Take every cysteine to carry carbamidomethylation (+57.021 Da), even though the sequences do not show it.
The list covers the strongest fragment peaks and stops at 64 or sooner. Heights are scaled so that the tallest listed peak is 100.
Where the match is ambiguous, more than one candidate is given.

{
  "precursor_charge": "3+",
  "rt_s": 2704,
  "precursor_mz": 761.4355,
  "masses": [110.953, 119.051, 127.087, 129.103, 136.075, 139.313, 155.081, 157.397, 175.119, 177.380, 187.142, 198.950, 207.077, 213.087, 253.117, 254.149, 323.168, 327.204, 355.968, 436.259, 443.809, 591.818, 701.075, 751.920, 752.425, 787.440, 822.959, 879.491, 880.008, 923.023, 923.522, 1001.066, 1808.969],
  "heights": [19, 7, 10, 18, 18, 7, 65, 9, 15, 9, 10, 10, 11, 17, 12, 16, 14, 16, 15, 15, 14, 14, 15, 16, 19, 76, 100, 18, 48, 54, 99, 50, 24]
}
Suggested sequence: ALPGVSLAASPVVAEYARVQKR
Confidence in the match: strong, 90%
Modifications: none
Formula: C102H172N30O29
Calculated monoisotopic mass: 2281.2906 Da
Precursor error: -2.6 ppm
Cleavages seen: 7 of 21
Measured neutral mass: 2281.285 Da
Order not fixed by the main ion series: A1-P3, G4-V5, S10-K21
Annotation:
127.087,int(PG-CO)
136.075,imm(Y)
155.081,int(PG)
175.119,y1
254.149,int(PGV)
751.920,y13^2
752.425,y13^2 13C
787.440,y14^2
822.959,y15^2
879.491,y16^2
923.023,y17^2
923.522,y17^2 13C
1001.066,y19^2

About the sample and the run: The biological source of the sample is Homo sapiens. MS2 fragmentation method: HCD.